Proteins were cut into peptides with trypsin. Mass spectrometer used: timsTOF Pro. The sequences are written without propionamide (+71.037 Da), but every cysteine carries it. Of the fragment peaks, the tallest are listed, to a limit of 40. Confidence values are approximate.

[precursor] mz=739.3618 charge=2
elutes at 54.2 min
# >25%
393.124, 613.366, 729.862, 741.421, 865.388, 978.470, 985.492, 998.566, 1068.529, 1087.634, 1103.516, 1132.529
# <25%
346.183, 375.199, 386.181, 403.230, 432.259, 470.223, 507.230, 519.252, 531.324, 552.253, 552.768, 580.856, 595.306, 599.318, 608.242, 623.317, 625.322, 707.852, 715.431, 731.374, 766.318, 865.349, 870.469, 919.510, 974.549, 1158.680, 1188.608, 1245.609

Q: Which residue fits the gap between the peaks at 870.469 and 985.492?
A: Observed 115.023, residue mass 115.027, matched to aspartate (D).

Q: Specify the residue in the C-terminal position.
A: R (arginine).

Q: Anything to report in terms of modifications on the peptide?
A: Yes. Mods: oxidation on M4.

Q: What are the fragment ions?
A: 403.230 [y3], 613.366 [y5], 741.421 [y6], 870.469 [y7], 985.492 [y8], 1132.529 [y9], 1245.609 [y10], 623.317 [y10++], 346.183 [b3], 608.242 [b5], 865.349 [b7], 1068.529 [y9-CH4SO]

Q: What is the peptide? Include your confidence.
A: TMLM(+15.99)DEQPLLDR 99%

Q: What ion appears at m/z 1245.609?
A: m/z 1245.609 is y10: the last 10 residues (LMDEQPLLDR), charge 1+.